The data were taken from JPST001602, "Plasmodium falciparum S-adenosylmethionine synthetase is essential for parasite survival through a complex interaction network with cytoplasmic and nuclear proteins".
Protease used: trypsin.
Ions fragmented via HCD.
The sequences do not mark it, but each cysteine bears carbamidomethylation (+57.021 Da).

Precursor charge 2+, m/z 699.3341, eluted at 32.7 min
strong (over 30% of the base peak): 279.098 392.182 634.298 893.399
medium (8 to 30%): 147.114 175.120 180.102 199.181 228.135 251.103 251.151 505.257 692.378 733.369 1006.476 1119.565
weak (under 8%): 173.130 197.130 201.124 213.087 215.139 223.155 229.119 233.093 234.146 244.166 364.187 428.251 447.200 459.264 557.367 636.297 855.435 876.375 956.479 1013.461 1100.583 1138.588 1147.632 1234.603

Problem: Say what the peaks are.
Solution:
175.120  y(1)
201.124  DL-28 internal
229.119  DL internal
251.103  a(2)
279.098  b(2)
364.187  a(3)
392.182  b(3)
447.200  y(7)^2
505.257  b(4)
634.298  y(5)
733.369  y(6)
876.375  y(7)-17
893.399  b(7)
1006.476  y(8)
1119.565  y(9)
1234.603  y(10)

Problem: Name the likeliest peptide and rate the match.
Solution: YDLICVEGLCR
Confidence: confident, 99%

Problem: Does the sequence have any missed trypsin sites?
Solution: Zero.

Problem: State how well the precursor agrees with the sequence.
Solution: Error in ppm: +4.1 (calculated m/z 699.3312).

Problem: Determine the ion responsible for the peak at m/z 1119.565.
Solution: The peak at m/z 1119.565 is the ion y(9), which here means the last 9 residues (LICVEGLCR), charge 1+.